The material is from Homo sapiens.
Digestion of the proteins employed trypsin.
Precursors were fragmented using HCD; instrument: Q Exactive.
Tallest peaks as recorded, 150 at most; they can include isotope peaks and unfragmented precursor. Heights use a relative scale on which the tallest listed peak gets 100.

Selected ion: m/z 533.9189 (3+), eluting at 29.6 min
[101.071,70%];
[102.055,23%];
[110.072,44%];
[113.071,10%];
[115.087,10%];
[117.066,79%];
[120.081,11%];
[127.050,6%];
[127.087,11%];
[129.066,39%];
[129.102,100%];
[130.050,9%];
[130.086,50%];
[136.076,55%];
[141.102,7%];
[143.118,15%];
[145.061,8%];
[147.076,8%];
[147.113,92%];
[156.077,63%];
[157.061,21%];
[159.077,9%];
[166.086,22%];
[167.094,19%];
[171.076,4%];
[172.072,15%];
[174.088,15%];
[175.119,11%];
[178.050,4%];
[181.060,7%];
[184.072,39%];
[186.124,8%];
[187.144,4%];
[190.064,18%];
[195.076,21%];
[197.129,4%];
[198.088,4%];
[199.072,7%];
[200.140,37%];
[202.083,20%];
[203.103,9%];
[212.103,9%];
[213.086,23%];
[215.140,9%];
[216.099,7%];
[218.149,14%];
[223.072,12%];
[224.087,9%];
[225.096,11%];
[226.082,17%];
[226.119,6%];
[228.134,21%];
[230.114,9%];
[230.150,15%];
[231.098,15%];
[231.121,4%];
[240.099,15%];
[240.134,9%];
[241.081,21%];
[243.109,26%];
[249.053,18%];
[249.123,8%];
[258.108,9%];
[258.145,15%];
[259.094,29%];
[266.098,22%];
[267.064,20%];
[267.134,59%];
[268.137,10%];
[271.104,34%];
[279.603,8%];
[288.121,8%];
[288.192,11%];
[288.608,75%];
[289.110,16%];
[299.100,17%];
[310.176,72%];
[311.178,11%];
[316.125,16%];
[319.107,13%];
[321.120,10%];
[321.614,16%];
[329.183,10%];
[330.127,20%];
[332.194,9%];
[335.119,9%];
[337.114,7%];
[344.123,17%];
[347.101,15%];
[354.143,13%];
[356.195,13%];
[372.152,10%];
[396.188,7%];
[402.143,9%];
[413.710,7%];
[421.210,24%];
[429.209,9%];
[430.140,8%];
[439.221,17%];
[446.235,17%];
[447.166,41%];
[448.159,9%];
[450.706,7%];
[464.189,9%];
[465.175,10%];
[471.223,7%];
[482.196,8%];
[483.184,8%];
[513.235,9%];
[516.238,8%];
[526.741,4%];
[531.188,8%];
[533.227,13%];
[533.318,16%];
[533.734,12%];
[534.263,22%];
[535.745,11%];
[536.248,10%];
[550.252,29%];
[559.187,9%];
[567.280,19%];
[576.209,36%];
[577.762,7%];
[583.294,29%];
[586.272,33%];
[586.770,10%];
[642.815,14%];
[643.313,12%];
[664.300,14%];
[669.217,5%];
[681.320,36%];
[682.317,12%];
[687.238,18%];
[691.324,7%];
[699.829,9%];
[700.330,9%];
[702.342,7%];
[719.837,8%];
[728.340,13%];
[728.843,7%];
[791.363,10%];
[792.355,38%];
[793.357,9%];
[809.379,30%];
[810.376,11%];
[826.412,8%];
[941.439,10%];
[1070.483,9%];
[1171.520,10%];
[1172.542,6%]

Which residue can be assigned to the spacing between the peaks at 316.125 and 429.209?
The peaks are 113.084 apart, matching leucine or isoleucine (L/I) with residue mass 113.084.

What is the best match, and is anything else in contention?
{"[Carbamidomethyl]-SGNLTEDDKHNNAK": "fairly high, 90%"}

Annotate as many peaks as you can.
{"102.055": "imm(E)", "110.072": "imm(H)", "117.066": "a1", "129.102": "y1-H2O", "130.086": "y1-NH3", "145.061": "b1", "147.113": "y1", "174.088": "a2", "184.072": "b2-H2O", "200.140": "y2-H2O", "202.083": "b2", "218.149": "y2", "299.100": "b3-NH3", "316.125": "b3", "329.183": "internal-NLT", "332.194": "y3", "356.195": "y6++", "413.710": "y7++", "429.209": "b4", "446.235": "y4", "471.223": "y8++", "513.235": "b5-NH3", "526.741": "y9-H2O++", "535.745": "y9++", "536.248": "y9++ isotope", "577.762": "b10++", "583.294": "y5", "586.272": "y10++", "586.770": "y10++ isotope", "642.815": "y11++", "643.313": "y11++ isotope", "691.324": "y12-NH3++", "699.829": "y12++", "700.330": "y12++ isotope", "719.837": "y13-NH3++", "728.340": "y13++", "728.843": "y13++ isotope", "809.379": "y7-NH3", "810.376": "y7-NH3 isotope", "826.412": "y7", "941.439": "y8", "1070.483": "y9", "1171.520": "y10"}

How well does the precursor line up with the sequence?
A theoretical m/z of 533.9168 puts the error at +4.0 ppm.

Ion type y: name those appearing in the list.
y1, y2, y3, y4, y5, y6, y7, y8, y9, y10, y11, y12 and y13.

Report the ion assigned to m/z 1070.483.
m/z 1070.483, ion y9, the last 9 residues (EDDKHNNAK), charge 1+.

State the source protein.
Plastin-3 (PLS3, P13797), residues 574 to 587.